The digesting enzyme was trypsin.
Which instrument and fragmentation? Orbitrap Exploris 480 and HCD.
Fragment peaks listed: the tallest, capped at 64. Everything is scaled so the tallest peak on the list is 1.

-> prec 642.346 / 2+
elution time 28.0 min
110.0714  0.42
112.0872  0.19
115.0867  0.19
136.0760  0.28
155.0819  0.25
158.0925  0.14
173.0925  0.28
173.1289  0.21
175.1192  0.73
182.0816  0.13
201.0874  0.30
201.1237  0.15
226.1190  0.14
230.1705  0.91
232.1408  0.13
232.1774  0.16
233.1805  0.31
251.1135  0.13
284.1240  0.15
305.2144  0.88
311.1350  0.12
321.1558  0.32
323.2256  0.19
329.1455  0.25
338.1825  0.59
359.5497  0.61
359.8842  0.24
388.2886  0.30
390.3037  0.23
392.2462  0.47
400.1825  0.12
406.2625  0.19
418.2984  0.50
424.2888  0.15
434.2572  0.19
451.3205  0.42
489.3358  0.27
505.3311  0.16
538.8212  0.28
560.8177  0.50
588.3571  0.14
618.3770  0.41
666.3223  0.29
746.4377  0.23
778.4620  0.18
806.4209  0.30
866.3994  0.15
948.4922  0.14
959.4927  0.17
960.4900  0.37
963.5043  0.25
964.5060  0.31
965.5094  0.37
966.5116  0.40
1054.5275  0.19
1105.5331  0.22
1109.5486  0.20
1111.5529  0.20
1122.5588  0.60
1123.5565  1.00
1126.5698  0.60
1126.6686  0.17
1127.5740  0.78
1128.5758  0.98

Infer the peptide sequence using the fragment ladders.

For precursor m/z 642.346 and charge 2+: neutral mass 1282.677 Da.

Series: y; read from: C-terminus; start: water plus a proton (19.018):
y1 182.0816: +163.0638 = Y
y2 338.1825: +156.1009 = R
y ion 666.3223: +328.1398 = a gap that this step does not resolve
y ion 866.3994: +200.0771 = a mass that would fit A + E
From the last y ion to the intact peptide (MH+): 417.29 = L/I with the terminal +304.21

b series, read from the N-terminus, starting from a proton (1.007):
b1 418.2984: +417.2911 = L/I with the terminal +304.21
b2 489.3358: +71.0374 = A
b3 618.3770: +129.0412 = E
b4 746.4377: +128.0607 = Q

The complement of y 338.1825 lies 200.07 from b 746.4377: a mass that would fit A + E

Sequence with mass gaps: [TMTpro]-LAEQ<200.07>RY. L is written for L/I.

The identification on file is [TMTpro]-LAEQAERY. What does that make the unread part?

AE accounts for the 200.07 gap (calc. 200.080).
Total: 1282.684 Da calculated, 1282.677 Da from the precursor.

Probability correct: 98%
What each peak is: imm(R-NH3) 112.0872, imm(Y) 136.0760, y1 182.0816, tag ion 305.2144, y2-NH3 321.1558, y2 338.1825, a1 390.3037, b1 418.2984, b2 489.3358, b3 618.3770, y5 666.3223, b4 746.4377, y7 866.3994